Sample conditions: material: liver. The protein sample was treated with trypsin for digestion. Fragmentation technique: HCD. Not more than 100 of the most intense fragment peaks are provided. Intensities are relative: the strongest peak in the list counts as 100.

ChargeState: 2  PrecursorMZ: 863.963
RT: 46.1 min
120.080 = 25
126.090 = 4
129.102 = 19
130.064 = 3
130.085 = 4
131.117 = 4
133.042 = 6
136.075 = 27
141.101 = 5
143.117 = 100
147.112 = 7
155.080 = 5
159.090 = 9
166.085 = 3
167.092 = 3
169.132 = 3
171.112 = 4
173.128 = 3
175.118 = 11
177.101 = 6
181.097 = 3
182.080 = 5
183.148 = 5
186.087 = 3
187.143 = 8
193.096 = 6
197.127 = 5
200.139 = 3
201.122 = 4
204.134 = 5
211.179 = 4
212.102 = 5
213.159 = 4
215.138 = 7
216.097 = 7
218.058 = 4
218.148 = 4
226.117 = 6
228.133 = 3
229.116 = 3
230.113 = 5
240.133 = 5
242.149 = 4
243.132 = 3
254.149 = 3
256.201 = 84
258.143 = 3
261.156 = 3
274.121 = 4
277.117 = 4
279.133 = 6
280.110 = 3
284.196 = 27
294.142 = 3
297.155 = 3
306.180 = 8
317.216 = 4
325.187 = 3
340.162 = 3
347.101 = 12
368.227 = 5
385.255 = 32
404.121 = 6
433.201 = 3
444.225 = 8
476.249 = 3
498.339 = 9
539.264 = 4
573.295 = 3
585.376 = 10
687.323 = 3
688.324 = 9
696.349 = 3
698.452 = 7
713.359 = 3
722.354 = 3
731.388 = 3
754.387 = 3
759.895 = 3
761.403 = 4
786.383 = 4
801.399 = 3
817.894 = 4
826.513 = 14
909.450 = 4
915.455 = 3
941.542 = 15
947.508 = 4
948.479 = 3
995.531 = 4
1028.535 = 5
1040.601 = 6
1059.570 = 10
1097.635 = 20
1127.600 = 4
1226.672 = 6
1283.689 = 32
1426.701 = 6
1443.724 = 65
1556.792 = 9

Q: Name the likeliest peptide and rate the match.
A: (cam)-ILC(cam)GEGVDQLSLPLR
Estimated confidence: 85%

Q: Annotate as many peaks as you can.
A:
| m/z | ion |
|---|---|
| 133.042 | Imm-C(cam) |
| 143.117 | a1 |
| 171.112 | b1 |
| 173.128 | LS-CO internal |
| 175.118 | y1 |
| 201.122 | LS internal |
| 218.058 | C(cam)G internal |
| 242.149 | QL internal |
| 256.201 | a2 |
| 274.121 | LC(cam) internal |
| 284.196 | b2 |
| 347.101 | C(cam)GE internal |
| 368.227 | y3-NH3 |
| 385.255 | y3 |
| 404.121 | C(cam)GEG internal |
| 444.225 | b3 |
| 498.339 | y4 |
| 585.376 | y5 |
| 687.323 | b6 |
| 698.452 | y6 |
| 713.359 | y13-H2O++ |
| 722.354 | y13++ |
| 786.383 | b7 |
| 826.513 | y7 |
| 941.542 | y8 |
| 1040.601 | y9 |
| 1097.635 | y10 |
| 1226.672 | y11 |
| 1283.689 | y12 |
| 1426.701 | y13-NH3 |
| 1443.724 | y13 |
| 1556.792 | y14 |

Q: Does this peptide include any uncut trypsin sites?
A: No site was missed.

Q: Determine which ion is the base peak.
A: You are looking at a1 at m/z 143.117, which corresponds to the first residue (I), charge 1+, minus CO.

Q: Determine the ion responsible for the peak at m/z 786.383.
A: What appears at m/z 786.383 is b7, namely the first 7 residues (ILCGEGV), charge 1+.